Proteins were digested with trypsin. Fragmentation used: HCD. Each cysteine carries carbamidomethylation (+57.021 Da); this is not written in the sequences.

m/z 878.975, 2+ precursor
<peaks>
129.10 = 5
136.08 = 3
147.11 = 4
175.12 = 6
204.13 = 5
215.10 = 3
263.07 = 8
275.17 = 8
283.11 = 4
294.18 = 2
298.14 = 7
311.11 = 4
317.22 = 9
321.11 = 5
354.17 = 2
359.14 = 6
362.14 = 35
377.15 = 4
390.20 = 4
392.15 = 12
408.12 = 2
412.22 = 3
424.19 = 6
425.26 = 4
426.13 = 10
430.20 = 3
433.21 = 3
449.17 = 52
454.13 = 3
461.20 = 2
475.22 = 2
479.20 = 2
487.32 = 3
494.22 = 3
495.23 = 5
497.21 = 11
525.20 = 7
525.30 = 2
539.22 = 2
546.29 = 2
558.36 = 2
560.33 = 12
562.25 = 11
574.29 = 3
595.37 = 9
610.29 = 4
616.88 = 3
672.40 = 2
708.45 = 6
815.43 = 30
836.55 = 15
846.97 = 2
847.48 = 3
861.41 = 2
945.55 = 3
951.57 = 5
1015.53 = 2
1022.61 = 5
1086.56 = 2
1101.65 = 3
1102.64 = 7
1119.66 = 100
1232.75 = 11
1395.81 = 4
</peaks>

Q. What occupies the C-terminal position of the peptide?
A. Arginine, R.

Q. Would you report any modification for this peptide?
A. Yes. Modification entry: oxidation on M3.

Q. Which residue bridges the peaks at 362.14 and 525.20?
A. That is a gap of 163.06, so it matches tyrosine (Y) (residue mass 163.06).

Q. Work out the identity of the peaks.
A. 136.08 (immonium Y) | 175.12 (y1) | 215.10 (b2) | 263.07 (int. DM[Oxidation]) | 283.11 (int. M[Oxidation]Y-CO) | 298.14 (b3-CH4SO) | 311.11 (int. M[Oxidation]Y) | 362.14 (b3) | 412.22 (int. PADK) | 424.19 (int. M[Oxidation]YL) | 425.26 (y3) | 426.13 (int. DM[Oxidation]Y) | 461.20 (b4-CH4SO) | 497.21 (a4) | 525.20 (b4) | 525.30 (int. PADKI) | 539.22 (int. DM[Oxidation]YL) | 560.33 (y10^2+) | 574.29 (b5-CH4SO) | 595.37 (y5) | 616.88 (y11^2+) | 708.45 (y6) | 836.55 (y7) | 846.97 (precursor-CH4SO^2+) | 847.48 (precursor-CH4SO^2+ isotope) | 951.57 (y8) | 1022.61 (y9) | 1101.65 (y10-H2O) | 1102.64 (y10-NH3) | 1119.66 (y10) | 1232.75 (y11) | 1395.81 (y12)

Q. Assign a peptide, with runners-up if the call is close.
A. VDM[Oxidation]YLPADKIGLHLR
Match confidence: confident

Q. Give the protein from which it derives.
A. Sucrase-isomaltase, intestinal (SI, P14410), residues 778 to 792.